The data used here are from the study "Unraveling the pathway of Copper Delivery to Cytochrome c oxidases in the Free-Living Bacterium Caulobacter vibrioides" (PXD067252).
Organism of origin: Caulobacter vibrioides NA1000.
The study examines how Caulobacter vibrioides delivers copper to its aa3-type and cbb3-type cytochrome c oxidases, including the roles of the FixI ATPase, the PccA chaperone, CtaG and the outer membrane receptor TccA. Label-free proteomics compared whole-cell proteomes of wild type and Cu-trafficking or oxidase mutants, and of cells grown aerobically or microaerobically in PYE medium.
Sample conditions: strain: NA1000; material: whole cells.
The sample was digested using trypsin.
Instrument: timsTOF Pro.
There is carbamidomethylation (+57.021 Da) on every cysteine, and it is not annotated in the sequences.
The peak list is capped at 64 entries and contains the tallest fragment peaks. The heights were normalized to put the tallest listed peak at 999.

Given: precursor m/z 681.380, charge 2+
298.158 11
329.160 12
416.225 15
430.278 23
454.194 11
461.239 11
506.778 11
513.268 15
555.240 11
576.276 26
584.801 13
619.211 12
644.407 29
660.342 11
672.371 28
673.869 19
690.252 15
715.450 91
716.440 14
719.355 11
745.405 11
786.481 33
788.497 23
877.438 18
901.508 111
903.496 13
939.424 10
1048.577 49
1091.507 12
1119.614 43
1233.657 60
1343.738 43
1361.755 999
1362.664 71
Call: KNAFDAATIAALR
Confidence in the match: secure
Elemental formula: C60H100N18O18; Monoisotopic mass: 1360.7463 Da; Explained intensity: 79%; Backbone bonds with an ion: 8 of 12; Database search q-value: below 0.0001; From protein: Methylglutaconyl-CoA hydratase (CCNA_02251, A0A0H3CA75); Residues: 42-54; Species: Caulobacter vibrioides; Precursor neutral mass: 1360.745 Da
Assigned peaks:
m/z 430.278: y4
m/z 576.276: b5
m/z 644.407: y6
m/z 672.371: parent-H2O(2+)
m/z 715.450: y7
m/z 786.481: y8
m/z 901.508: y9
m/z 1048.577: y10
m/z 1119.614: y11
m/z 1233.657: y12
m/z 1361.755: parent